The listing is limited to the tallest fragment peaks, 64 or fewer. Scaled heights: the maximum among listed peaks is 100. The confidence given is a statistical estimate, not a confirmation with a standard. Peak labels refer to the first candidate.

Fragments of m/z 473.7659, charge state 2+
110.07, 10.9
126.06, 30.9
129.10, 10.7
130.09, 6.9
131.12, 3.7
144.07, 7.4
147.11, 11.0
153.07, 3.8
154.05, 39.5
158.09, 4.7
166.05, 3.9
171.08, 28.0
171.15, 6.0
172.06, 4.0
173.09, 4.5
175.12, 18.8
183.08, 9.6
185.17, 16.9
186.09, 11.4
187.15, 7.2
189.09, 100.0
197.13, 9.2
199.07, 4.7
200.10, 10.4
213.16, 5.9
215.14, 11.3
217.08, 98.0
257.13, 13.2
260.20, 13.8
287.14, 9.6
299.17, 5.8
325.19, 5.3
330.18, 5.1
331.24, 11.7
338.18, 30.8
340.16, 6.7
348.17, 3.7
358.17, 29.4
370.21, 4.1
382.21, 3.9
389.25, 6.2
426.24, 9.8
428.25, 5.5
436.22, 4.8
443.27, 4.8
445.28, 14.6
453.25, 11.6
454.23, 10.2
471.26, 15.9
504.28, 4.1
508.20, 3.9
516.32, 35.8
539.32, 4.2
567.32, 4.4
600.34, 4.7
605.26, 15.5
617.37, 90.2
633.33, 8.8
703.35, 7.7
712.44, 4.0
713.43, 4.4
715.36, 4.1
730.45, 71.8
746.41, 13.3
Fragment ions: 147.11 = y1 +K, 260.20 = y2 +L, 331.24 = y3 +A, 445.28 = y4 +N, 516.32 = y5 +A, 617.37 = y6 +T, 730.45 = y7 +I, 217.08 = b2 +SE, 129.10 = y1-H2O, 130.09 = y1-NH3, 428.25 = y4-NH3, 600.34 = y6-NH3, 712.44 = y7-H2O, 199.07 = b2-H2O, 189.09 = a2, 158.09 = int. AN-CO, 173.09 = int. TA, 186.09 = int. AN, 187.15 = int. IT-CO, 197.13 = int. IT-H2O, 215.14 = int. IT, 257.13 = int. ANA, 287.14 = int. TAN, 299.17 = int. NAL, 358.17 = int. TANA, 370.21 = int. ANAL
Peptide call: SEITANALK, 0.99
Mods: none
Precursor error: +4.4 ppm
Bond coverage: 7 of 8
Precursor neutral mass: 945.517 Da
Residues whose order the peaks leave open: S1-E2

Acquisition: Species sampled: Homo sapiens. Precursor fragmentation: HCD.